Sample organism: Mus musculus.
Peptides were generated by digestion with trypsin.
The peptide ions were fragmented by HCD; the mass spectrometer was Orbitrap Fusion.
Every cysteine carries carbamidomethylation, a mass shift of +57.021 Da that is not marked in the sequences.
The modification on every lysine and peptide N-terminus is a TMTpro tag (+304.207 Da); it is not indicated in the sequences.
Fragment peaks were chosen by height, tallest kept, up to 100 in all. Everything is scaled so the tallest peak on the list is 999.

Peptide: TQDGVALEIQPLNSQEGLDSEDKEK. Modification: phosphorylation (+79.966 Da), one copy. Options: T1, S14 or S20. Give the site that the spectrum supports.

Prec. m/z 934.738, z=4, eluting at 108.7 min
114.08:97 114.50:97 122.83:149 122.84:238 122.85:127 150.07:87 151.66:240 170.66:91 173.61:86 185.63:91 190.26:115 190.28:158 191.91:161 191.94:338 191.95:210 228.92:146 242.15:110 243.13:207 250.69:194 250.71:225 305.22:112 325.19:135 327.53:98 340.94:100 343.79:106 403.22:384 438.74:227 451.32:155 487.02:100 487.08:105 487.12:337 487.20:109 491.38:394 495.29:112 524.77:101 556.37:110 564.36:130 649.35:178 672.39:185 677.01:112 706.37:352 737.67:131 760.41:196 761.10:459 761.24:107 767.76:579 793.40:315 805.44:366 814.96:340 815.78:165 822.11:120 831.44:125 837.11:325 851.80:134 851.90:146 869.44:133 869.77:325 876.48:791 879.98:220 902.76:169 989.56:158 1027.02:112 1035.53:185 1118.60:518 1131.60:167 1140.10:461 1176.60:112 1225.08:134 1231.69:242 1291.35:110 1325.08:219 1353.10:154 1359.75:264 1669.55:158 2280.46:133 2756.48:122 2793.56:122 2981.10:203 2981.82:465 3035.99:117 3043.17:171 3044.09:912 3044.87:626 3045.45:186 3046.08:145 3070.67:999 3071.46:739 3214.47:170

The modification is placed on S14, which gives TQDGVALEIQPLNS[Phospho]QEGLDSEDKEK. Take y6++ at 672.39 and y9++ at 814.96: this evidence fits S14 and not S20. On the basis of b5 at 805.44, b6 at 876.48 and b8 at 1118.60, the site that fits is S14, not T1.

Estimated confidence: secure, 99%
Matched peaks:
mz,ion
876.48,b6
1118.60,b8
1140.10,y15-H3PO4++
805.44,b5
706.37,b4
814.96,y9++
1359.75,b10
1231.69,b9
672.39,y6++
649.35,b3
989.56,b7
451.32,y1
325.19,internal-PLN
564.36,y4++
305.22,whole tag